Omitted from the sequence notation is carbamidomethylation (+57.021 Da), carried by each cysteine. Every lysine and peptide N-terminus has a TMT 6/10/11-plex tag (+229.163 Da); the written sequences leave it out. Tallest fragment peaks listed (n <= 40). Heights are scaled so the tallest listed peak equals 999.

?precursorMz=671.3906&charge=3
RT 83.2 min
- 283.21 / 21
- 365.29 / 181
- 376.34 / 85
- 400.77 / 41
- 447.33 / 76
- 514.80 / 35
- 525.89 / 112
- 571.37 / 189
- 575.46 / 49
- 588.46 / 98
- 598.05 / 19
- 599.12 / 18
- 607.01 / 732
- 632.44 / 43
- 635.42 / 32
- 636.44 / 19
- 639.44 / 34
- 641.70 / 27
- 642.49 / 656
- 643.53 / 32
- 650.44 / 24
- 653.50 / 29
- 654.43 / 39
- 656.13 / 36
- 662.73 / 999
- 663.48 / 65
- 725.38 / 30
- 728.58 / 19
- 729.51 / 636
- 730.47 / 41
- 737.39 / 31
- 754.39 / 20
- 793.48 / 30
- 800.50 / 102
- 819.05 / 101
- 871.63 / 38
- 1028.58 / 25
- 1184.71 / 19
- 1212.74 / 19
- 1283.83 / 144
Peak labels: [(376.34, "y1"), (447.33, "y2"), (575.46, "y3"), (632.44, "y4"), (729.51, "y5"), (365.29, "y5++"), (871.63, "y7"), (650.44, "y11++"), (1028.58, "b8"), (514.80, "b8++"), (571.37, "b9++"), (1283.83, "b11"), (642.49, "b11++"), (819.05, "b15++"), (639.44, "b4-NH3"), (607.01, "b10++ or y10++"), (800.50, "y6 or b6"), (730.47, "y5 13C")]
Best candidate: GQIQGSVELAAPGQAK
Probability: 99%
Modifications: only the fixed ones
Formula: C82[13C]8H152N22[15N]2O27
Error: +1.6 ppm
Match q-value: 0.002
From protein: Gasdermin-D (GSDMD, P57764)
Stretches of unproven order: G1-G5, S6-E8

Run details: The sample was sourced from Homo sapiens. Recorded for this sample: run type: fraction series; strain: Jurkat; material: cells; health: T-cell acute lymphoblastic leukemia cell line; time: 4 hours; tmt channels: vehicle (DMSO) x3, ALV1 1 µM, ALV2 1 µM; fraction: 12. Cleavage enzyme: trypsin. Acquisition: CID on Orbitrap Fusion Lumos. MS2 resolution: low (0.5 m/z tolerance).